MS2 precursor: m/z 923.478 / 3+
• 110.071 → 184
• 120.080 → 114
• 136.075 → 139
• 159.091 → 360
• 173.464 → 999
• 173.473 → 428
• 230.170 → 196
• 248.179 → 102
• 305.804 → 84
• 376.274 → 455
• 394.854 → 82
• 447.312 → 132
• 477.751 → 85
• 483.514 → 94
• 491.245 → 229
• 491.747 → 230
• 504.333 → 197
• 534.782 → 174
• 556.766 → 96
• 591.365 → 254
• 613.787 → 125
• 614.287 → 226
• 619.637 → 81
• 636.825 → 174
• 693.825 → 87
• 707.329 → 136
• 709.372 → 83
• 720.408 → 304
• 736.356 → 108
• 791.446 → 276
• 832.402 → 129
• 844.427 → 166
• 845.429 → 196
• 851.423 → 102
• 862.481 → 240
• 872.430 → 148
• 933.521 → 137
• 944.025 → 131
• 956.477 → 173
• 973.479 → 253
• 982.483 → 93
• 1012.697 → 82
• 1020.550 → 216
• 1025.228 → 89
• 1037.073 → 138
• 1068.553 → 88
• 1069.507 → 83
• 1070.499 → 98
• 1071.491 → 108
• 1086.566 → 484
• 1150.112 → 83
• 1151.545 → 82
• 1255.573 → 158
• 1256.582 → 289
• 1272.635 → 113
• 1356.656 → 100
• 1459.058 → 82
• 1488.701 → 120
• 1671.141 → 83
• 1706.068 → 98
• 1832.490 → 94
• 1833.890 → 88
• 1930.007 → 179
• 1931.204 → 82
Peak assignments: y1 (376.274) | y2 (447.312) | y3 (504.333) | y4 (591.365) | y5 (720.408) | y6 (791.446) | y7 (862.481) | y8 (933.521) | y9 (1020.550) | b5 (709.372) | b6 (872.430) | b7 (973.479) | b8 (1086.566) | b9 (1272.635) | b11 (1488.701) | b8-H2O (1068.553) | immonium F (120.080) | immonium Y (136.075) | immonium W (159.091) | whole tag (230.170)
Best match: [TMT6plex]-AFSSSYTLWTDIFSAAAESGAK[TMT6plex]
Certainty: near certain
Modifications: a TMT 6/10/11-plex tag on the N-terminus and a TMT 6/10/11-plex tag on K22
Elemental formula: C121[13C]8H192N26[15N]2O39
Matched intensity: 39%
Bond coverage: 15 of 21
Protein: Homoserine dehydrogenase (CTHT_0043810, G0S8X8)
Position in protein: 122-143
Order not shown by the fragments: A1-S5, T10-D11, I12-F13

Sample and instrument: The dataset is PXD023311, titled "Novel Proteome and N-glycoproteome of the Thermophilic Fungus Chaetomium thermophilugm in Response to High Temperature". The sample was obtained from Thermochaetoides thermophila. Conditions of this sample: strain: CGMCC 3.17990; material: mycelium; medium: CCM medium; time: 3 days growth; temperature: 30, 50 and 55 °C mixed in one TMT set; fraction: 9. Enzyme: trypsin. Acquired on Q Exactive Plus with HCD.